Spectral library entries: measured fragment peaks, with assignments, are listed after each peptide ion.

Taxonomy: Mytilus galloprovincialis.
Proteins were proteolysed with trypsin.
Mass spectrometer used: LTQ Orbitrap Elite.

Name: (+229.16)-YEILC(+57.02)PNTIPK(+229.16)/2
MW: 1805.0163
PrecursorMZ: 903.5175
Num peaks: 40
136.08 76 imm. Y
212.10 134 int(PN)
227.14 101
230.17 815 cleaved tag
253.25 813
255.25 426
255.26 966
257.26 230
259.26 148
295.14 101 int(PNT-H2O)
313.15 158 int(PNT)
365.24 109 a1+
376.28 119 y1+
393.23 195 b1+
455.17 88
473.18 57 int(C(+57.02)PNT)
473.33 999 y2+
494.28 181 a2+
522.28 745 b2+
607.36 177 a3+
635.36 539 b3+
720.45 56 a4+
731.13 58
748.44 345 b4+
816.71 72
817.47 92
880.48 132 a5+
882.51 78
898.56 76 y6+
908.47 272 b5+
1007.07 63
1031.47 68
1085.68 60
1119.58 79 b7+
1137.85 67
1202.61 85 b8-H2O+
1313.93 68
1563.25 68
1658.04 82
1694.06 78
Confidence in the match: almost certain, 99%

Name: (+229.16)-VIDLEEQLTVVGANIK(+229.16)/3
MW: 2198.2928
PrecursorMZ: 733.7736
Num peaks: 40
102.06 279 imm. E
105.52 202
114.15 242
147.57 225
230.17 550 cleaved tag
251.25 801
255.26 791
259.28 575
376.28 739 y1+
442.33 314 b2+
524.64 219
540.93 253
557.35 655 b3+
579.93 217
644.52 201
670.43 827 b4+
731.46 745 y5+
795.38 235
799.48 999 b5+
805.35 236
813.26 243
830.53 511 y6+
835.23 239
839.01 264
906.86 211
926.46 281
928.51 943 b6+
969.58 260
1056.57 466 b7+
1152.39 296
1216.83 338
1223.00 266
1256.65 264
1449.67 294
1481.24 277
1500.46 415
1606.14 305
1702.09 341
1734.35 348
1965.49 357
Confidence in the match: almost certain, 99%

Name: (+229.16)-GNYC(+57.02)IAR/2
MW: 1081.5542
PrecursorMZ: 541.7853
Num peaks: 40
110.07 71
112.09 50 imm. R-NH3
116.07 65
133.04 286 imm. C(cam)
136.08 352 imm. Y
158.09 142 y1-NH3+
175.12 594 y1+
186.15 55
188.16 51
229.13 71 y2-NH3+
230.17 297 cleaved tag
246.13 145
246.16 81 y2+
253.25 999
255.25 571
255.26 804
257.25 508
259.26 232
259.27 765
274.12 56
287.19 49 b1+
324.10 80
359.24 54 y3+
379.18 48
401.23 374 b2+
408.17 48
519.27 69 y4+
536.30 278 a3+
564.30 488 b3+
581.32 81
633.32 181
680.34 50
696.33 334 a4+
724.33 513 b4+
809.42 76
853.39 197
924.43 69
925.43 492
927.44 184
928.44 549
Confidence in the match: almost certain, 99%

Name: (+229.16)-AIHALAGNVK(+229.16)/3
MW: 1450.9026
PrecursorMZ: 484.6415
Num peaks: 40
110.07 921 imm. H
136.08 113
230.17 532 cleaved tag
253.25 727
255.25 332
255.26 812
259.26 301
259.27 882
301.21 261 b1+
343.25 79
370.37 78
371.20 84
376.28 210 y1+
386.30 174 a2+
388.82 70
388.96 81
414.29 999 b2+
441.93 71
475.34 96 y2+
532.00 78
547.93 70
551.35 181 b3+
584.19 78
589.39 78 y3+
622.39 120 b4+
627.40 149
628.08 80
640.91 81
643.64 79
646.41 311 y4+
717.45 151 y5+
797.50 88
802.38 80
816.28 78
930.30 87
973.40 97
1041.04 98
1255.76 101
1351.33 120
1381.97 125
Confidence in the match: almost certain, 99%

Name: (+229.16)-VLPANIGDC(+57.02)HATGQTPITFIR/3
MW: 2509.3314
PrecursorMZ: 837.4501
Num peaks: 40
110.07 999 imm. H
120.08 88 imm. F
133.04 147 imm. C(cam)
175.12 282 y1+
183.15 89
200.14 71
209.10 75 int(HA)
230.17 739 cleaved tag
253.25 258
257.25 247
259.26 184
259.27 289
283.14 154 int(PAN)
298.10 82 int(C(+57.02)H)
301.24 511 a1+
312.19 104 int(TPI)
328.26 75
329.24 953 b1+
414.33 105 a2+
442.32 948 b2+
610.41 326 b4+
652.33 139
696.46 103 a5+
724.45 772 b5+
746.45 279 y6+
847.50 117 y7+
1009.59 346 b8+
1032.58 291 y9+
1089.60 136
1133.63 455 y10+
1141.62 173 a9+
1169.61 150 b9+
1170.63 70
1204.67 701 y11+
1233.56 460
1341.72 98 y12+
1346.66 142
1517.75 187
1519.75 84
1673.80 101 y15+
Confidence in the match: almost certain, 99%